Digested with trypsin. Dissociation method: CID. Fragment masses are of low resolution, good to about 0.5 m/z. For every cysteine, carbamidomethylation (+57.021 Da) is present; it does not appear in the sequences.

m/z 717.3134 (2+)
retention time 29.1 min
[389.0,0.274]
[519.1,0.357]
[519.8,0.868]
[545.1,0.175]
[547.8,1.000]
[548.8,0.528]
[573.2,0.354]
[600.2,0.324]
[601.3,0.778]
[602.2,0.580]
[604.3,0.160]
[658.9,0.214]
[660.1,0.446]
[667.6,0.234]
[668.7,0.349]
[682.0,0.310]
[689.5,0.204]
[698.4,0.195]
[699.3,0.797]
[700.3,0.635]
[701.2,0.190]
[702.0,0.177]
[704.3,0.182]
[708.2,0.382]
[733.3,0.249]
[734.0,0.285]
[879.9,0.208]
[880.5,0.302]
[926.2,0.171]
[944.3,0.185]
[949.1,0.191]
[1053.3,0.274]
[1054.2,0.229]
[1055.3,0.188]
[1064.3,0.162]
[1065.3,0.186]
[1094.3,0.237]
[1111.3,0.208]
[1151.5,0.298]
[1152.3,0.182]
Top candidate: NPASN[Deamidated]DTCPSLEK, 95%
Modified residues: deamidation on N5 | Explained intensity: 13% | Bond coverage: 5 of 12 | Measured neutral mass: 1432.612 Da | Residues the ladder does not order: N1-A3, N5-D6, P9-K13
Matched peaks:
y5	573.2
y6	733.3
y9	1064.3
y10	1151.5
b6	600.2
prec-18^2	708.2